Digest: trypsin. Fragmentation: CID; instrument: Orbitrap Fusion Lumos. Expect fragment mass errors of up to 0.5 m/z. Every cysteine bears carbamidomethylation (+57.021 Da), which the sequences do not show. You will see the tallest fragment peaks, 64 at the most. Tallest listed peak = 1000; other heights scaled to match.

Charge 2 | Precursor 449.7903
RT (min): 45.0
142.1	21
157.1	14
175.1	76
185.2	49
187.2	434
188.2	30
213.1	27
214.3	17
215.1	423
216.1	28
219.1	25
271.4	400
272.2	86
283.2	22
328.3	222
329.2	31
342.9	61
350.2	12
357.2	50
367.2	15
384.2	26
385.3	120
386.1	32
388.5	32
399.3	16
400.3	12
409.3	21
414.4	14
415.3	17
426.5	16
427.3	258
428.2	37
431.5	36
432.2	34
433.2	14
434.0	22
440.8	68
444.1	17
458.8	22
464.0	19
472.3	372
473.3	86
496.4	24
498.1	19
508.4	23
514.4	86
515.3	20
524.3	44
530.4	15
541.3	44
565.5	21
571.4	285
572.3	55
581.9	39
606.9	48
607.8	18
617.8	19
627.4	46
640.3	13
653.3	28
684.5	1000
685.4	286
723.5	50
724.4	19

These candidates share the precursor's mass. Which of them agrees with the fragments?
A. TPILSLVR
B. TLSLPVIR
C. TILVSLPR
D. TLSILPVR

Candidate C, TILVSLPR. Compare the matched b and y ions: 3 for A, 7 for B, 14 for C and 7 for D.

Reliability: 0.99
Annotated peaks: y1 (175.1) | a2 (187.2) | b2 (215.1) | y2 (272.2) | b3 (328.3) | y3 (385.3) | y3+i (386.1) | b4-H2O (409.3) | b4 (427.3) | b4+i (428.2) | y4 (472.3) | y4+i (473.3) | b5-H2O (496.4) | b5 (514.4) | b5+i (515.3) | y5 (571.4) | y5+i (572.3) | b6 (627.4) | y6 (684.5) | y6+i (685.4)